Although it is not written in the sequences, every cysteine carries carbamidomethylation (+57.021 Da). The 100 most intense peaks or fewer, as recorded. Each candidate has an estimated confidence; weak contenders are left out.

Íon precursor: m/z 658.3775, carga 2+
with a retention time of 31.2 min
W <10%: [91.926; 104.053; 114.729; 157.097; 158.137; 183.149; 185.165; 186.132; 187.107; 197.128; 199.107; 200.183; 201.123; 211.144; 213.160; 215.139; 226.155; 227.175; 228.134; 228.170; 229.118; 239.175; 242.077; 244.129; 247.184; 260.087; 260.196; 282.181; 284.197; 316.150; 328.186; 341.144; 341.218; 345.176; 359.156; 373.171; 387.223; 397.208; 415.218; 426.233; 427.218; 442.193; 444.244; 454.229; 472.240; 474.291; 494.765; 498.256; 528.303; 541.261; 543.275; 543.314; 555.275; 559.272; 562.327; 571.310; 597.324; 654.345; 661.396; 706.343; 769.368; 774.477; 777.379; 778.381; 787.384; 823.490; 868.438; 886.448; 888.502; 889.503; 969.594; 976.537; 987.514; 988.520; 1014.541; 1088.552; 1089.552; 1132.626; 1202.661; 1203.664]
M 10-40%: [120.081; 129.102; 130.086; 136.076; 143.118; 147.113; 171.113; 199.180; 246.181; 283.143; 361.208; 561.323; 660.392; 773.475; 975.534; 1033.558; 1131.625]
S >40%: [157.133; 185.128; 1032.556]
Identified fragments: 129.102 y1-H2O, 130.086 y1-NH3, 143.118 internal AV-CO, 147.113 y1, 157.097 internal VG, 157.133 a2, 158.137 a2 M+1, 171.113 internal AV, 185.128 b2, 185.165 internal LV-CO, 186.132 b2 M+1, 187.107 internal VS, 201.123 internal SL, 213.160 internal LV, 228.134 internal AVG, 228.170 y2-H2O, 229.118 internal DL, 242.077 internal GSD-H2O, 244.129 internal VGS, 246.181 y2, 247.184 y2 M+1, 260.087 internal GSD, 284.197 b3, 316.150 internal SDL, 328.186 internal DLV, 341.218 b4, 359.156 internal VGSD, 361.208 y3, 373.171 internal GSDL, 415.218 internal SDLV, 474.291 y4, 543.275 b6, 543.314 y5-H2O, 561.323 y5, 562.327 y5 M+1, 660.392 y6, 661.396 y6 M+1, 773.475 y7, 774.477 y7 M+1, 888.502 y8, 889.503 y8 M+1, 975.534 y9, 976.537 y9 M+1, 1014.541 y10-H2O, 1032.556 y10, 1033.558 y10 M+1, 1131.625 y11, 1132.626 y11 M+1, 1202.661 y12, 1203.664 y12 M+1
Assignment: IAVGSDLVSLDVK
Estimated confidence: 0.99
Not ruled out: n/a
PTMs: none; Chemical formula: C58H102N14O20; Monoisotopic mass: 1314.7395 Da; Bond coverage: 12 of 12; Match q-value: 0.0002; Organism: Coprothermobacter proteolyticus; Precursor neutral mass: 1314.740 Da

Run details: Conditions of this sample: organism: SEM1b microbial consortium (Ruminiclostridium thermocellum, Coprothermobacter proteolyticus, Methanothermobacter thermautotrophicus and others); material: cells from culture; medium: spruce cellulose medium; time: 13 h. Proteins were cut into peptides with trypsin. Mass spectrometer: Q Exactive. Fragmentation method: HCD.